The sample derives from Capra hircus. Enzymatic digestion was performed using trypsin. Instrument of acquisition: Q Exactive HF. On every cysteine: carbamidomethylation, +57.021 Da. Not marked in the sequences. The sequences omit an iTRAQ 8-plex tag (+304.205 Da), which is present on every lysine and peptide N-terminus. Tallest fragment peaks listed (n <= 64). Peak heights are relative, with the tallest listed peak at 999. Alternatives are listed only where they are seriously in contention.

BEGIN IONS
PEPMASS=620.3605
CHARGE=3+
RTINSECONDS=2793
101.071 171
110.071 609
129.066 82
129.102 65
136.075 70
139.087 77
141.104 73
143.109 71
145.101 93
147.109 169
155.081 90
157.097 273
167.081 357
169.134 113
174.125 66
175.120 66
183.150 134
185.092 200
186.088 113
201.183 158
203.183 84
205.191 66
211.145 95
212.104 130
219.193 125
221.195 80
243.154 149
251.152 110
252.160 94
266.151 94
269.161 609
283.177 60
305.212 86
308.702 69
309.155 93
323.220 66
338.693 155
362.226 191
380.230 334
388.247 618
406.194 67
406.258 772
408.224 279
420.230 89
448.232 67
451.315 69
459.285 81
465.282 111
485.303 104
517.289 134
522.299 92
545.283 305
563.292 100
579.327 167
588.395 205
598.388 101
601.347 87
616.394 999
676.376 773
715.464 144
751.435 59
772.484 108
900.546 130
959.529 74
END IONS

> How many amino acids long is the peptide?
Peptide length = 16 residues.

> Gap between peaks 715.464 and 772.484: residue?
gap=57.020; residue=glycine (G); residue mass=57.021

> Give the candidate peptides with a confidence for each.
TPIVGQPSVPGGPVHL
P(correct): 99%

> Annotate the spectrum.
[(101.071, "immonium Q"), (110.071, "immonium H"), (129.102, "int. VG-CO"), (155.081, "int. PG"), (157.097, "int. VG"), (167.081, "int. PS-H2O"), (183.150, "int. PI-CO"), (185.092, "int. PS"), (186.088, "int. GQ"), (211.145, "int. PI"), (212.104, "int. PGG"), (251.152, "y2-H2O"), (269.161, "y2"), (305.212, "intact tag"), (309.155, "int. PGGP"), (338.693, "y7²⁺"), (406.258, "b1"), (408.224, "int. PGGPV"), (465.282, "y4"), (485.303, "b2-H2O"), (522.299, "y5"), (545.283, "int. PGGPVH"), (579.327, "y6"), (588.395, "a3"), (598.388, "b3-H2O"), (616.394, "b3"), (676.376, "y7"), (715.464, "b4"), (772.484, "b5"), (900.546, "b6"), (959.529, "y10")]

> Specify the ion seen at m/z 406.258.
Peak m/z 406.258 -> b1: the first residue (T), charge 1+.

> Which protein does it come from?
Alpha-2-HS-glycoprotein (AHSG, A0A452FH78), residues 334 to 349; number of other genes with the same peptide: 1.

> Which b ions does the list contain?
b1, b3, b4, b5 and b6.